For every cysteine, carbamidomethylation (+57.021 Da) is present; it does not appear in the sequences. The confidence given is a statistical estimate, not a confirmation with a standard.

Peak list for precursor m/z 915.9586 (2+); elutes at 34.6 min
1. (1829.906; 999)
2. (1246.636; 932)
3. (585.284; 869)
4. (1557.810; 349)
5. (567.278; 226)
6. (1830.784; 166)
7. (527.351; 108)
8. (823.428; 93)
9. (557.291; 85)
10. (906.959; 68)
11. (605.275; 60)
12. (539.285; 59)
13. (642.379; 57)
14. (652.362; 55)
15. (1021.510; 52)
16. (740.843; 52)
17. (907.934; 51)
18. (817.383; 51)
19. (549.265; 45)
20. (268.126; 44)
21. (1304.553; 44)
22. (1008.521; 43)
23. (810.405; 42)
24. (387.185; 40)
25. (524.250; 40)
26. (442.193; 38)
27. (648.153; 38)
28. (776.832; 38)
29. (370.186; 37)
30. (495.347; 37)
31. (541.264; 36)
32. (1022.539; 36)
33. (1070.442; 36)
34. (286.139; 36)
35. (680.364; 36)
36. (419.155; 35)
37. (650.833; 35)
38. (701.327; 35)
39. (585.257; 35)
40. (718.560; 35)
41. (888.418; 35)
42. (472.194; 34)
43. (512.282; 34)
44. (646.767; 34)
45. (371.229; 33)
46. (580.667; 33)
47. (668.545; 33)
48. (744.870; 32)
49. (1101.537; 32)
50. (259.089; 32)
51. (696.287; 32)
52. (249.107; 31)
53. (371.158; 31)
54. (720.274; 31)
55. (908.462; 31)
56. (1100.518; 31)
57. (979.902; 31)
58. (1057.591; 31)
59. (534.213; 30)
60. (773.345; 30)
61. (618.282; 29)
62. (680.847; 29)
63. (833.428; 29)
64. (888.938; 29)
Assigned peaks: 268.126 int(SPT-H2O) | 286.139 int(SPT) | 371.158 b4 | 442.193 int(PQTD) | 527.351 y5 | 557.291 a6 | 567.278 b6-H2O | 585.284 b6 | 642.379 y6 | 680.364 y12^2 | 810.405 b8 | 906.959 prec-H2O^2 | 1021.510 y9 | 1246.636 y11 | 1304.553 b12 | 1557.810 y14
Peptide call: GESPTLPQTDYDPIVAK [90%]
Mods: none
Chemical formula: C81H127N19O29
Mass error: -1.1 ppm
Explained intensity: 51%
Bond coverage: 7 of 16
Cleavage: one end was not made by the enzyme
Order not fixed by the main ion series: G1-S3, P7-Q8, T9-Y11, P13-K17

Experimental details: Sample from Caulobacter vibrioides NA1000. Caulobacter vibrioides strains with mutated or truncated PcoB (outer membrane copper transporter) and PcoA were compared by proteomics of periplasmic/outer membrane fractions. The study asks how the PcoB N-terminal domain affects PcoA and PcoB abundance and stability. Sample conditions: strain: NA1000; medium: PYE. The proteins underwent trypsin digestion. MS/MS acquired on timsTOF Pro.